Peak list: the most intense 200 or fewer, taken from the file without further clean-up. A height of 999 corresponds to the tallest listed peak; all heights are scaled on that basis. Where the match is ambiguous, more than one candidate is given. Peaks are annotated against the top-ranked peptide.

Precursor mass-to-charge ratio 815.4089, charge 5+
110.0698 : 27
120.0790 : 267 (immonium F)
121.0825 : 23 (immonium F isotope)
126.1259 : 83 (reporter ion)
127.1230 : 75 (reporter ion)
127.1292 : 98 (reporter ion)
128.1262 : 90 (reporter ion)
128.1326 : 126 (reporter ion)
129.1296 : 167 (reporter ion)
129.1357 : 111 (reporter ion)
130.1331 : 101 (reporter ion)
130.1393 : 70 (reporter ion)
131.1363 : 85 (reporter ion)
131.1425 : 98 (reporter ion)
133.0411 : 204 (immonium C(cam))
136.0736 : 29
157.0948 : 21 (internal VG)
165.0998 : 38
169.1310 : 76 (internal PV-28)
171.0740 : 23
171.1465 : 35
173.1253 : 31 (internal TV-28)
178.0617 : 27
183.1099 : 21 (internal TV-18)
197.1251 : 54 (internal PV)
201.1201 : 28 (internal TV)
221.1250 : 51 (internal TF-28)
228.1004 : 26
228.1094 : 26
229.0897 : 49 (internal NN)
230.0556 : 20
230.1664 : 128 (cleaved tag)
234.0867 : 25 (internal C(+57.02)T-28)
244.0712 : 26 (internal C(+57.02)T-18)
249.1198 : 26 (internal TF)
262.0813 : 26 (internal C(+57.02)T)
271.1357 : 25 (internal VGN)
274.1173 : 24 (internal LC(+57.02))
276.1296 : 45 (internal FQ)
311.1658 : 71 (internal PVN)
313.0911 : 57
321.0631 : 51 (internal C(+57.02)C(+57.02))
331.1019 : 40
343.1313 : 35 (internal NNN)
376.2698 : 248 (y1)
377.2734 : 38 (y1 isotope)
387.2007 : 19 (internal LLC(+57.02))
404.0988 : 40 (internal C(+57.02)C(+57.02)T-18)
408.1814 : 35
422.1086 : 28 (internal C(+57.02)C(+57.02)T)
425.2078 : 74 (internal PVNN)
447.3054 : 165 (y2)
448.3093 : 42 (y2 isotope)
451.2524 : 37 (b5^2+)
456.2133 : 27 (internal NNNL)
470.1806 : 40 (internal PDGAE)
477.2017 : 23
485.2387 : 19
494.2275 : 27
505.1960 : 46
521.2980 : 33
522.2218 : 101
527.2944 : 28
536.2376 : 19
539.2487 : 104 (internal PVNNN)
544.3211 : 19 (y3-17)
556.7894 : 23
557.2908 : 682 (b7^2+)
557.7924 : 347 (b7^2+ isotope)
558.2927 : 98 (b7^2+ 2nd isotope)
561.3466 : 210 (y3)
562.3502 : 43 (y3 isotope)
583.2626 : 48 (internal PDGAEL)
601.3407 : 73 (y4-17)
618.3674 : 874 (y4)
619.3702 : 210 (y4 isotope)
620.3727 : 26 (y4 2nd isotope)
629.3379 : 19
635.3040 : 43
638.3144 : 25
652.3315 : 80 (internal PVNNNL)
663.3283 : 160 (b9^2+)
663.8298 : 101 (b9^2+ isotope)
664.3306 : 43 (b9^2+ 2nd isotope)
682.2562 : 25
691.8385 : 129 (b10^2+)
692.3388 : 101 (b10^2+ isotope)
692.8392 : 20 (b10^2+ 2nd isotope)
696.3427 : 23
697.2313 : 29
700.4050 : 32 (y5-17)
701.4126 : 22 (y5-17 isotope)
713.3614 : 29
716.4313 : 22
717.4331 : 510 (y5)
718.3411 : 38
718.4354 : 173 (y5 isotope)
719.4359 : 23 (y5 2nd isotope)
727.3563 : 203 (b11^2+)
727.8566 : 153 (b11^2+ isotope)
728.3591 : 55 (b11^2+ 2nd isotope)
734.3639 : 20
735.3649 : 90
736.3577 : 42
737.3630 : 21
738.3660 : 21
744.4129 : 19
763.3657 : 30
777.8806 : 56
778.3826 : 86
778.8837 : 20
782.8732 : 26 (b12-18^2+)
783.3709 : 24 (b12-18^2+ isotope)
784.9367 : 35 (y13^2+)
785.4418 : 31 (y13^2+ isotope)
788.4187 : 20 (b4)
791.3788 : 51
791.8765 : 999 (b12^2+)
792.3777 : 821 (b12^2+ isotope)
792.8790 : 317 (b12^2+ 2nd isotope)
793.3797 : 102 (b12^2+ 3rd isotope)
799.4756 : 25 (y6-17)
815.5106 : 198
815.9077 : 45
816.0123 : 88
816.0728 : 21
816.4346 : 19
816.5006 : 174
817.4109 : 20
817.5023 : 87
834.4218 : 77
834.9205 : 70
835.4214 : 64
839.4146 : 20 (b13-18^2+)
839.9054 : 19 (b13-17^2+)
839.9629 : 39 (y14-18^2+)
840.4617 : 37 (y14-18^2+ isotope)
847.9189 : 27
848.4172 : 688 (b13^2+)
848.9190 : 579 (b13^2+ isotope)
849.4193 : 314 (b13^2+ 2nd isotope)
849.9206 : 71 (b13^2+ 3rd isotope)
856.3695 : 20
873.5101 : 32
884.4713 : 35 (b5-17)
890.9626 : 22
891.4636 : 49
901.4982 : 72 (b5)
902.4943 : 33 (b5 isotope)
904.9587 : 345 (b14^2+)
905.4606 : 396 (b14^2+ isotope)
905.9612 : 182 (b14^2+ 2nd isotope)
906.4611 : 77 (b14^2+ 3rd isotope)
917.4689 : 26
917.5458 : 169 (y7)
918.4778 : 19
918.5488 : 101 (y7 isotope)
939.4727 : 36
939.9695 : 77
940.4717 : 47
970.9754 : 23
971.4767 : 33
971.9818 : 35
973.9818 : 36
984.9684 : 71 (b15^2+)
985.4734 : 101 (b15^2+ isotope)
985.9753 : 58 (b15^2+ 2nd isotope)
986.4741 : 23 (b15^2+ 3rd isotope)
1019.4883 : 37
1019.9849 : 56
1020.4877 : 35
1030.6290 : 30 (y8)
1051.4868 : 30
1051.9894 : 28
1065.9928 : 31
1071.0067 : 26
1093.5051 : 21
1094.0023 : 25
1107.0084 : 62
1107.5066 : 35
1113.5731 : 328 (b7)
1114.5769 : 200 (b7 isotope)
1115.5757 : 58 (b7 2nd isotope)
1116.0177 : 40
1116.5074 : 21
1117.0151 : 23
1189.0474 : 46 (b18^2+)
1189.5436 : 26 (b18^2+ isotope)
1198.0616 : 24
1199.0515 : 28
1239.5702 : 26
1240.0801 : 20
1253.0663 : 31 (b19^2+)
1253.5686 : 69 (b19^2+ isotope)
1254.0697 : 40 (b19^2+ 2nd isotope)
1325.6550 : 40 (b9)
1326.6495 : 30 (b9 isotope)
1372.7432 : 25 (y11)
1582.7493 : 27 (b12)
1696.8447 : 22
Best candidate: (+229.16)-C(+57.02)IREIPDPDGAELLC(+57.02)C(+57.02)TFQPVNNNLTVVGNAK(+229.16)
Confidence in the match: firm, 99%
Calculated mass: 4072.0586 Da
Explained intensity: 81%
Residues whose order the peaks leave open: C1-E4, P6-D7, P8-D9, C16-F18, P20-V21, T26-V27

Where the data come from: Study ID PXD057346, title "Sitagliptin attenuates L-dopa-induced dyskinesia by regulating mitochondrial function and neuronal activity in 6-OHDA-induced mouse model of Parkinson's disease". organism=Mus musculus. Sample details: run type: fraction series; material: striatum; mixed conditions: vehicle + L-dopa and sitagliptin + L-dopa; fraction: fraction 05. Proteolytic enzyme: trypsin. MS2 spectra: HCD, acquired on Orbitrap Exploris 240.